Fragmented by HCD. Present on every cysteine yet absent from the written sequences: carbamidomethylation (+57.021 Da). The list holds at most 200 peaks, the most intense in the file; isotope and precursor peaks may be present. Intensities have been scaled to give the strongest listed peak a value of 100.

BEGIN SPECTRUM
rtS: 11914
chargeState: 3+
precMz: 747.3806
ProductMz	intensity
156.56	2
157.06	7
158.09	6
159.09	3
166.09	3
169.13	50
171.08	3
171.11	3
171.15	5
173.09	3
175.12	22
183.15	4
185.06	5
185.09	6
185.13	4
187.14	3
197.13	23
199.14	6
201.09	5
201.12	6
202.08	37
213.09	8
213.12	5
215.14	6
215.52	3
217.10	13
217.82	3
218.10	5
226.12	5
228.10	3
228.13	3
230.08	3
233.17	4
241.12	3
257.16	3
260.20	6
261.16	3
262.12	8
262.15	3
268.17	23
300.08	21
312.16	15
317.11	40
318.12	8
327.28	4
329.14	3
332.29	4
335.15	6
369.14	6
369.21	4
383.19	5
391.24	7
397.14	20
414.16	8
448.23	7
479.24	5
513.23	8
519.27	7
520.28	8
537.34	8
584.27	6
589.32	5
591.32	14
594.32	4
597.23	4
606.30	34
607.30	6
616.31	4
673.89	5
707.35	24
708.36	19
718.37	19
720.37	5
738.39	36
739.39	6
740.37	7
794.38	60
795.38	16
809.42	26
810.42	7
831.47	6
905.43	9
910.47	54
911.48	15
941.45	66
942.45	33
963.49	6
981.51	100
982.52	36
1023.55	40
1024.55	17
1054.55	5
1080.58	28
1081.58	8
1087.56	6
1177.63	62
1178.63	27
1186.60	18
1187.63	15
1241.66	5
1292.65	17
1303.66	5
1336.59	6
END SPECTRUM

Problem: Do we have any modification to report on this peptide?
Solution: Modifications to report: none.

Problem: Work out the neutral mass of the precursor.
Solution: Evaluating 3 × (m/z − 1.00728) gives 2239.120 Da.

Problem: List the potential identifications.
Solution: FSLAATRSNDPVATAFAEMLK
How sure: confident

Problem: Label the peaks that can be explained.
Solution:
b2-H2O: 217.10
b2-H2O iso1: 218.10
y2: 260.20
internal-PVA: 268.17
internal-DPV: 312.16
internal-SND: 317.11
internal-PVAT: 369.21
internal-DPVA: 383.19
y3: 391.24
internal-SNDP: 414.16
y4: 520.28
y11++: 589.32
b6: 591.32
b14-H2O++: 707.35
y6-H2O: 720.37
y6: 738.39
y6 iso1: 739.39
y7: 809.42
y7 iso1: 810.42
y8: 910.47
y8 iso1: 911.48
y9-H2O: 963.49
y9: 981.51
y9 iso1: 982.52
y10: 1080.58
y10 iso1: 1081.58
y11: 1177.63
y11 iso1: 1178.63
y12: 1292.65

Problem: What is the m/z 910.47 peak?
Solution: You are looking at y8 at m/z 910.47, which corresponds to the last 8 residues (TAFAEMLK), charge 1+.